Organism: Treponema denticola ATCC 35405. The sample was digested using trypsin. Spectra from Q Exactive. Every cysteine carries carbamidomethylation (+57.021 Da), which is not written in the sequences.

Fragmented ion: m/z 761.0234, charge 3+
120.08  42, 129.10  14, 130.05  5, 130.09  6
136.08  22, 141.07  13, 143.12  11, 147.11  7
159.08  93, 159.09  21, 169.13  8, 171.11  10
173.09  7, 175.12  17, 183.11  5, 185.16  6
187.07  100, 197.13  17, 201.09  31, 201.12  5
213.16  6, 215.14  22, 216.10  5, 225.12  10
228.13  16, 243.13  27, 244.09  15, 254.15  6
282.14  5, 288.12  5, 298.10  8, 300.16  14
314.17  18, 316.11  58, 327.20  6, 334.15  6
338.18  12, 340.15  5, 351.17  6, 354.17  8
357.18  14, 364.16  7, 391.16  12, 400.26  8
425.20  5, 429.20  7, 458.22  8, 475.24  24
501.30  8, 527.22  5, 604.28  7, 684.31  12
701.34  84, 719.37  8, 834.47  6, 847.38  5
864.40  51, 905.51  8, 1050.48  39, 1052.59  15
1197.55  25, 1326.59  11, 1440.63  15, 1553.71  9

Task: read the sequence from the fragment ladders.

Precursor m/z = 761.0234, charge = 3+, neutral mass = 2280.048 Da.

Series: y; read from: C-terminus; start: water plus a proton (19.018):
y1 175.12: +156.10 = R
y2 338.18: +163.06 = Y
y3 475.24: +137.06 = H
y4 604.28: +129.04 = E
y5 701.34: +97.06 = P
y6 864.40: +163.06 = Y
y7 1050.48: +186.08 = W
y8 1197.55: +147.07 = F
y9 1326.59: +129.04 = E
y10 1440.63: +114.04 = N
y11 1553.71: +113.08 = L/I
The gap from the last y ion to the whole peptide (MH+) is 727.35, which corresponds to a gap, left open

Start at 1.007 (a proton) and follow the b series from the N-terminus:
b 187.07: +186.06 = tentatively W, or A + D, or E + G, order unknown
b 316.11: +129.04 = E
b 429.20: +113.09 = L/I

Between the cleavages of b 429.20 and y 1553.71, by the precursor mass: 299.15 = tentatively L/I + W, order unknown

Partial sequence: <gap 186.06>EL<gap 299.15>LNEFWYPEHYR. L stands for leucine or isoleucine, which have the same mass.

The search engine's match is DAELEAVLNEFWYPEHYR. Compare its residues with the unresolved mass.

DA weighs 186.064, for the gap of 186.06.
EAV weighs 299.148, for the gap of 299.15.
Total: 2280.049 Da calculated, 2280.048 Da from the precursor.

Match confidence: 99%
Peak labels:
  120.08 imm. F
  136.08 imm. Y
  143.12 int. AV-CO
  159.08 a2
  159.09 imm. W
  171.11 int. AV
  173.09 int. AE-CO
  175.12 y1
  185.16 int. VL-CO
  187.07 b2
  201.09 int. AE
  213.16 int. VL
  215.14 int. EL-CO
  216.10 int. NE-CO
  225.12 int. EL-H2O
  228.13 int. LN
  243.13 int. EL
  244.09 int. NE
  282.14 int. EAV-H2O
  288.12 a3
  298.10 b3-H2O
  300.16 int. EAV
  314.17 int. AEL
  316.11 b3
  327.20 int. VLN
  334.15 int. FW
  338.18 y2
  351.17 y5 2+
  357.18 int. LNE
  364.16 int. PEH
  391.16 int. NEF
  429.20 b4
  458.22 y3-NH3
  475.24 y3
  604.28 y4
  684.31 y5-NH3
  701.34 y5
  847.38 y6-NH3
  864.40 y6
  1050.48 y7
  1197.55 y8
  1326.59 y9
  1440.63 y10
  1553.71 y11